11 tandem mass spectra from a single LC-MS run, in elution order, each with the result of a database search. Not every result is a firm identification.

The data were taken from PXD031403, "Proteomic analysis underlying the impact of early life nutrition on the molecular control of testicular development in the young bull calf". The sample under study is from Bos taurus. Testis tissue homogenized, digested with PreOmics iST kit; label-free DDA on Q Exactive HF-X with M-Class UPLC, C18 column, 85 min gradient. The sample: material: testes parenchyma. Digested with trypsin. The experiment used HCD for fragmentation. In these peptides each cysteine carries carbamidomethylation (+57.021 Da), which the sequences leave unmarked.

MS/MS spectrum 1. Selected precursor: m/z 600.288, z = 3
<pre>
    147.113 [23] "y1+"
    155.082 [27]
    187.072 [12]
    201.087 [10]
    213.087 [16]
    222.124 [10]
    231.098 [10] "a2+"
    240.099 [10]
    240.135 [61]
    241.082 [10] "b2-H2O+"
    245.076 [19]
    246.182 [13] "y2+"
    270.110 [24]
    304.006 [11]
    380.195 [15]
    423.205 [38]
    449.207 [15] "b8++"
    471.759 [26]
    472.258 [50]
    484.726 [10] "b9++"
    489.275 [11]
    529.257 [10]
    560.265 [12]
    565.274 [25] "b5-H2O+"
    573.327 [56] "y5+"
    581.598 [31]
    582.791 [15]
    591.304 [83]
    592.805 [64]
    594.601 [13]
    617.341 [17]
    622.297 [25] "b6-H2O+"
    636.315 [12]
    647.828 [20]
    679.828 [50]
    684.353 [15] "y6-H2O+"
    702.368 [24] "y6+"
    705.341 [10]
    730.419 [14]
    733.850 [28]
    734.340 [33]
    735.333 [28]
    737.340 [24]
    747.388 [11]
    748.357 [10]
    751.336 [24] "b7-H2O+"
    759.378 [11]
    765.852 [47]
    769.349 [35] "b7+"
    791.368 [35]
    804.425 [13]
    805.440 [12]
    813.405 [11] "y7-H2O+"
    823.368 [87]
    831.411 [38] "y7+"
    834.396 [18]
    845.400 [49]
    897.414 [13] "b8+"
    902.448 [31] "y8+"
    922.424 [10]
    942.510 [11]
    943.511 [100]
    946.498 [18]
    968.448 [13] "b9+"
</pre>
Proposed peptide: EERPAGEQAEEPTEVK
Reliability: 90%

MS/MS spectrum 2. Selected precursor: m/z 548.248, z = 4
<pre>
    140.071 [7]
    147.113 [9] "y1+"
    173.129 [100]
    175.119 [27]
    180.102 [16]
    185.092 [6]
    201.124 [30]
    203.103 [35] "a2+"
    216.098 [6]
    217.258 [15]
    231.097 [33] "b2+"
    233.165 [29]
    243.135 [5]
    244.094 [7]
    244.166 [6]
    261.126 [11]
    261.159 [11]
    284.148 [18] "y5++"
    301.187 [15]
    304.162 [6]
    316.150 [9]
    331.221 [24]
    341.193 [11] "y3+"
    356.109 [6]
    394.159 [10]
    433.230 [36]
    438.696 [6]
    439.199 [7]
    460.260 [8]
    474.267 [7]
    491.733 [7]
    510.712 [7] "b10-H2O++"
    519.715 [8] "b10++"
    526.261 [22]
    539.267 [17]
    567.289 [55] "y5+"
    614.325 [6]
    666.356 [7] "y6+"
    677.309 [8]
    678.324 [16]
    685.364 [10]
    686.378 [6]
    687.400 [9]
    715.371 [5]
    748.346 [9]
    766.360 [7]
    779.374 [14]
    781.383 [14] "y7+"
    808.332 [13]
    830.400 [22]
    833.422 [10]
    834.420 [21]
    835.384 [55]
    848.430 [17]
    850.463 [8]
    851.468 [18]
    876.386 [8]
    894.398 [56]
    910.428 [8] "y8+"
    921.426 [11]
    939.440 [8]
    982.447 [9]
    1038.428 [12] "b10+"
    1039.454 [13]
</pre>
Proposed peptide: TENGAHQDNALEEDVPEHGK
Reliability: 90%

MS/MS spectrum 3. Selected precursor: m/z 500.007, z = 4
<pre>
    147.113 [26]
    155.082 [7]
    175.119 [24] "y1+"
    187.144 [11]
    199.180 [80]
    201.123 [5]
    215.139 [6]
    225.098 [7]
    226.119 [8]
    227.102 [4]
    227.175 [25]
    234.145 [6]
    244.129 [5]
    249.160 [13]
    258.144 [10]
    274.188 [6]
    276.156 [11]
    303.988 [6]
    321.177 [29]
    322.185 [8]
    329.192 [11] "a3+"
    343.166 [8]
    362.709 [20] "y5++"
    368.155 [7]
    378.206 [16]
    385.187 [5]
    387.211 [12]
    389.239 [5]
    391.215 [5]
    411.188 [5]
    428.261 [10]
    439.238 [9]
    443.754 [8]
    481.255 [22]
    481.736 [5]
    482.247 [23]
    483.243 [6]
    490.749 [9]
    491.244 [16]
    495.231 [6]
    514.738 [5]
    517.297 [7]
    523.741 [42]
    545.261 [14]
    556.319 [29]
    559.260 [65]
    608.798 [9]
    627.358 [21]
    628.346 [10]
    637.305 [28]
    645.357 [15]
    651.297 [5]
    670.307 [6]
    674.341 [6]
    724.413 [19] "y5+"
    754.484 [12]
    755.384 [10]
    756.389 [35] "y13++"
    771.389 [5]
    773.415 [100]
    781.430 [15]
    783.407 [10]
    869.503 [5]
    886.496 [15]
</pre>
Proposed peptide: GWLEGSLAGLCELHWLR
Reliability: 60%
Looks chimeric with: LIQQQLEK (2+), giving y1+ 147.113, b2+ 227.175, y2+ 276.156, y3+ 389.239, y4+ 517.297, y5+ 645.357, y6+ 773.415, y7+ 886.496

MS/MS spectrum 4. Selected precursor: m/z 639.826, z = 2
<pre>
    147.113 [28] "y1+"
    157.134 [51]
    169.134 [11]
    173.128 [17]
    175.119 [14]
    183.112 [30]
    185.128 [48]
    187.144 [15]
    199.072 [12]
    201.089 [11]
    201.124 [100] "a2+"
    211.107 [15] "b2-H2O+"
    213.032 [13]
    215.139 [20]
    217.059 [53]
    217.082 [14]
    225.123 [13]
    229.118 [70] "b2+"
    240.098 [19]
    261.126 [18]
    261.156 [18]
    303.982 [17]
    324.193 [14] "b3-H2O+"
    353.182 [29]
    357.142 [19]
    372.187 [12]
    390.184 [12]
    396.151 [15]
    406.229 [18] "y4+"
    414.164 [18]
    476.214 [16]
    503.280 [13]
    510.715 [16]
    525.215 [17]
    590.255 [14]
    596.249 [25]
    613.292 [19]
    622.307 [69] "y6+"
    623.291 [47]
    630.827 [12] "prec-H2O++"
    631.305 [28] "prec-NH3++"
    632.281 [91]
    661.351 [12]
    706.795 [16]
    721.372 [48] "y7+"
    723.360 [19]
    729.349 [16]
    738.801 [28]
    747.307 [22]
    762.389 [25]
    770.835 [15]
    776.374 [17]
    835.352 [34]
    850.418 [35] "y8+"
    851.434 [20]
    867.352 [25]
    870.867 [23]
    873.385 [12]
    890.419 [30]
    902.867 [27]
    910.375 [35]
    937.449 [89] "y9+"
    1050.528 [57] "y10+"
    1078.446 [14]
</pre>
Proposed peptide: EVLSEVSEGTTK
Reliability: 99%

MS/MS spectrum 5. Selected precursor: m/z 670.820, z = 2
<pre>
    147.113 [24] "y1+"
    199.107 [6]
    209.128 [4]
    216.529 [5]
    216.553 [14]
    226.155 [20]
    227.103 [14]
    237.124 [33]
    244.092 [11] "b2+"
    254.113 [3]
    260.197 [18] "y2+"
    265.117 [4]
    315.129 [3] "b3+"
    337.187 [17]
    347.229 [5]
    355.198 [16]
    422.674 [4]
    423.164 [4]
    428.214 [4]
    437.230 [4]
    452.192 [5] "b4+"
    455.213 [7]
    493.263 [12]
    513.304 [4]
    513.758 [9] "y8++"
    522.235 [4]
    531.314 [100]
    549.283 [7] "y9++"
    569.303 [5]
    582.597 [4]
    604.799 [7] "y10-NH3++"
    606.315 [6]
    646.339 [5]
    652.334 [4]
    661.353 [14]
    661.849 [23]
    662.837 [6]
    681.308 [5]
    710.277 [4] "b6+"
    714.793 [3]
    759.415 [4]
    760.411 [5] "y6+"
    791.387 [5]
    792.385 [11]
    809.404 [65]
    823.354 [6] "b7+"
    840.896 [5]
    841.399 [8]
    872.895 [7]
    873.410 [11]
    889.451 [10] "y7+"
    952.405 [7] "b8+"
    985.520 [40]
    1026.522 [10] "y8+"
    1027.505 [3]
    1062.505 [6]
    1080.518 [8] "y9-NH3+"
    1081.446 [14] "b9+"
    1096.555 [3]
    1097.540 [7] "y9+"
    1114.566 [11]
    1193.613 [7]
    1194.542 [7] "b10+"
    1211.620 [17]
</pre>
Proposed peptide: DQAHEELEELK
Reliability: 99%
Looks chimeric with: KPEPELDPSSIK (2+), giving b2+ 226.155, y3+ 347.229, b3+ 355.198, y5+ 531.314, y6+ 646.339, b7+ 809.404, y9+ 985.520, y10+ 1114.566, b11+ 1193.613, y11+ 1211.620

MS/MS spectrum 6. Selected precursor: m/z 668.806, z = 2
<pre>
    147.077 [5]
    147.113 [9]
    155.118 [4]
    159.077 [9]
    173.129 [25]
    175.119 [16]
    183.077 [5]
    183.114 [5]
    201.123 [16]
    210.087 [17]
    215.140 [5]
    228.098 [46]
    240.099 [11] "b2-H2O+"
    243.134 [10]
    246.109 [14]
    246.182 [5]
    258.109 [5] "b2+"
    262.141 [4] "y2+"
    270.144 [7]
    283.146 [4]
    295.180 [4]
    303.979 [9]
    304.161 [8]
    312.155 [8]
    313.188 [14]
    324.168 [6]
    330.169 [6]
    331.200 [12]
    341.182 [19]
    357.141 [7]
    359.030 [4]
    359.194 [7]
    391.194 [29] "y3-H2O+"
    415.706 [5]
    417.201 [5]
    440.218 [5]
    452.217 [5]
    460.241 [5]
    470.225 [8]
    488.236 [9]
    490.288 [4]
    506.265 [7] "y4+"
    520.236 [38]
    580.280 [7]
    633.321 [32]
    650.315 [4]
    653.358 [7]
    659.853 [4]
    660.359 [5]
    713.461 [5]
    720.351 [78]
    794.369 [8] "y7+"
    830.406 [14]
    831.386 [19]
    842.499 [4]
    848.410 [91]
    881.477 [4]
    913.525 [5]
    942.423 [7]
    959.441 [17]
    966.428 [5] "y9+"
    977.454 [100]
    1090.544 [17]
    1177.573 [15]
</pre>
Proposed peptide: EQLGDSSNPFKD
Reliability: 90%
Looks chimeric with: ASSLEQSLESER (2+), giving b2+ 159.077, y1+ 175.119, b3+ 246.109, y2+ 304.161, b4+ 359.194, b5+ 488.236, y4+ 520.236, y5+ 633.321, y6+ 720.351, y7+ 848.410, y8+ 977.454, y9+ 1090.544, y10+ 1177.573

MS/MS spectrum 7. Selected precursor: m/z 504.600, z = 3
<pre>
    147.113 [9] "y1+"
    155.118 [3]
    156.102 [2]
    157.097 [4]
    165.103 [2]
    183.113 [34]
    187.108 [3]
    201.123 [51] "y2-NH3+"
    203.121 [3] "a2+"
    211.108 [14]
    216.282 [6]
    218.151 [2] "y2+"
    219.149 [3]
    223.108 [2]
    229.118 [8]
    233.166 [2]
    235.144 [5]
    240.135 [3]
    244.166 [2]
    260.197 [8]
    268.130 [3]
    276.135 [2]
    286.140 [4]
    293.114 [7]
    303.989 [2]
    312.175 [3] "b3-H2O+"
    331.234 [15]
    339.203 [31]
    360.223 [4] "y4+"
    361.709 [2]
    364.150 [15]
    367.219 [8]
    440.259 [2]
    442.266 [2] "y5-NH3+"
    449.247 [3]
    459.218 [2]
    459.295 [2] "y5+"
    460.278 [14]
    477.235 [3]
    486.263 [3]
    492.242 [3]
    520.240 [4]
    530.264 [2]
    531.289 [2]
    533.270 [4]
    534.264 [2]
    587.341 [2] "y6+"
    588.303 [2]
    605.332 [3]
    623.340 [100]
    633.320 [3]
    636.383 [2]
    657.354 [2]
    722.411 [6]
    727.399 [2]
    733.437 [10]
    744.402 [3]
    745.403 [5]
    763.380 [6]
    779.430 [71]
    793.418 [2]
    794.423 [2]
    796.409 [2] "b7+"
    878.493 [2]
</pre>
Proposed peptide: VMVHSLEEQVAAAK
Reliability: 80%
Looks chimeric with: EVGVYEALK (2+), giving b2+ 229.118, y2+ 260.197, b3+ 286.140, y3+ 331.234, y4+ 460.278, y5+ 623.340, y6+ 722.411, y7+ 779.430

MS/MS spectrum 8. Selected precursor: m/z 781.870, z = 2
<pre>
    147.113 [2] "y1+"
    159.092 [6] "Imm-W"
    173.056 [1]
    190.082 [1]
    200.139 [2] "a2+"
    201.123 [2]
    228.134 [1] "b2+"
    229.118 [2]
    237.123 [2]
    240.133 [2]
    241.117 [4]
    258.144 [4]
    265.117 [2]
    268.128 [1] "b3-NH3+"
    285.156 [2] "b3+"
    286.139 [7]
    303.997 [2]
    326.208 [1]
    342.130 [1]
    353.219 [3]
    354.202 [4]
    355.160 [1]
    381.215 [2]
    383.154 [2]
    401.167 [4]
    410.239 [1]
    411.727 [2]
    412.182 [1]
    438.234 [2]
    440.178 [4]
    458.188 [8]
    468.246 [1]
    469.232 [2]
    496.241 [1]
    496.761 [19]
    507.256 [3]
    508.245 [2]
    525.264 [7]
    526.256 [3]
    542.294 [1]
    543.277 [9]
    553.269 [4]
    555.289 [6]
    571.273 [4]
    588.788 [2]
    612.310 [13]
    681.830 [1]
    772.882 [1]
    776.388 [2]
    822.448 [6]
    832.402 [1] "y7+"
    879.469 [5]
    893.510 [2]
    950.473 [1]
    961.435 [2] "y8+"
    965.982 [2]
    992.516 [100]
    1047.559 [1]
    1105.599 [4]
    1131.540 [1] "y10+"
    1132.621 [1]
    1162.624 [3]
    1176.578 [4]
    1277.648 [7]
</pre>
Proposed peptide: NLGM(ox)AVEAWNEQGK
Reliability: 90%

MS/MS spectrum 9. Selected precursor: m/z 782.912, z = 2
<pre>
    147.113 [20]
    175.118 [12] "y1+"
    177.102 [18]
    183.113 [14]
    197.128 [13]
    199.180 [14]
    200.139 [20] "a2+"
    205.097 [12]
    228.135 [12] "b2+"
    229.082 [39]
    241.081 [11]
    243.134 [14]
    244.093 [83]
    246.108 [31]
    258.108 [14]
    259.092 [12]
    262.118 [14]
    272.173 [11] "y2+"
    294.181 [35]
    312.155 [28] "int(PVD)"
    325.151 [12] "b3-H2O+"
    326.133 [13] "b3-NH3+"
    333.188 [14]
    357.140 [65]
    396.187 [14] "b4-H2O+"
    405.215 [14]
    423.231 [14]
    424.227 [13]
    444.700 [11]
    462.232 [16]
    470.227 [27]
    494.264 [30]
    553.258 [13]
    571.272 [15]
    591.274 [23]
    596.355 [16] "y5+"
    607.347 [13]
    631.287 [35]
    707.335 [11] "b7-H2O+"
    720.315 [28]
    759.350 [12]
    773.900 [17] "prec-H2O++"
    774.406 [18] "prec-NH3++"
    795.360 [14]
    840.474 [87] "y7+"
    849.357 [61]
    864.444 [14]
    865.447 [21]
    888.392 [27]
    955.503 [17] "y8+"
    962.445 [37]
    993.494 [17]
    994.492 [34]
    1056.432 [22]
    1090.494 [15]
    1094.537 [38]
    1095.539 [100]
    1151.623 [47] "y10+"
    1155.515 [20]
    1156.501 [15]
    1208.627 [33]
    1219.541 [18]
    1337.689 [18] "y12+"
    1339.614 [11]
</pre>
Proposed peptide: QVDAPVDPFPLNPR
Reliability: 99%
Looks chimeric with: M(ox)QQNIQELEEQLEEEESAR (3+), giving y3+ 333.188, y4+ 462.232, y5+ 591.274, b5+ 631.287, y6+ 720.315, b6+ 759.350, y7+ 849.357, b7+ 888.392, y8+ 962.445, y10+ 1219.541

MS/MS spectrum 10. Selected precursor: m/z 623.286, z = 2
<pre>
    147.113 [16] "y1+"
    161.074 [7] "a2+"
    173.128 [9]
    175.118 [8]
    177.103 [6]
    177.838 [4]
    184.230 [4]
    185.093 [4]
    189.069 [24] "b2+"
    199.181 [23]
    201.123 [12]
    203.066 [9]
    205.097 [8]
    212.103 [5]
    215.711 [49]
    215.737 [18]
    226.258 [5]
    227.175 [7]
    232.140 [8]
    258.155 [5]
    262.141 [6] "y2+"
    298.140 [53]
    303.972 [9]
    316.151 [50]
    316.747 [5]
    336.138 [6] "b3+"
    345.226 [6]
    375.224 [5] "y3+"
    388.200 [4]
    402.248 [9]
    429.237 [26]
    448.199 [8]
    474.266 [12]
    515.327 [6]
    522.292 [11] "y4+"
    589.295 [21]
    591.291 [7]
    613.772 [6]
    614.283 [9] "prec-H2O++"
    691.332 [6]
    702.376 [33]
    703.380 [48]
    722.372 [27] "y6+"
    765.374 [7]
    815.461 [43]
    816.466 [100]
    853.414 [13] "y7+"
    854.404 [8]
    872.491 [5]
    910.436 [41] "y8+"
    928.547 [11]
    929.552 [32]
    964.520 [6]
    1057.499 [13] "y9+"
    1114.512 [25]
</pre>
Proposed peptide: MGFGMAEFLDK
Reliability: 99%

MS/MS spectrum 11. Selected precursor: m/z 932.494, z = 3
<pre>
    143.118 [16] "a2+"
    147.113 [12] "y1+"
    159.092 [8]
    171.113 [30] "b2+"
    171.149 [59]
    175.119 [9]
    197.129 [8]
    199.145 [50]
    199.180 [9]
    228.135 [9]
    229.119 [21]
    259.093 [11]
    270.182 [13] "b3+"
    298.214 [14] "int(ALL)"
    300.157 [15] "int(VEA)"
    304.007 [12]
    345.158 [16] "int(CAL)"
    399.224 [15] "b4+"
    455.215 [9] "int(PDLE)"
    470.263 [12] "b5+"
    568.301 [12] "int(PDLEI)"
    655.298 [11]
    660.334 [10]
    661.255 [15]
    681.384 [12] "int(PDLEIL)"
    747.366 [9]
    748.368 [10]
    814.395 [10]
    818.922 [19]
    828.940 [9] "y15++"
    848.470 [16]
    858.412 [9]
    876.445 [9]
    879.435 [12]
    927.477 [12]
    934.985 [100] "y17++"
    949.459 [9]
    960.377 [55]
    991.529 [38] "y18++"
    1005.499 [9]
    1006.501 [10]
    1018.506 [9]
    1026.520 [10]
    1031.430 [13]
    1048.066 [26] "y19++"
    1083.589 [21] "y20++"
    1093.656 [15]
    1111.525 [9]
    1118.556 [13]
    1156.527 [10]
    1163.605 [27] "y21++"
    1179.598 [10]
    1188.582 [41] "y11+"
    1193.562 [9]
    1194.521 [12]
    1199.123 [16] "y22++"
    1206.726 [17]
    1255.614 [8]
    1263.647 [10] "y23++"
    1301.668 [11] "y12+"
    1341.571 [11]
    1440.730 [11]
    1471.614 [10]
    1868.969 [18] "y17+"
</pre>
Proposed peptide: AVVEACALLPDLEILPSGDRTEIGEK
Reliability: 90%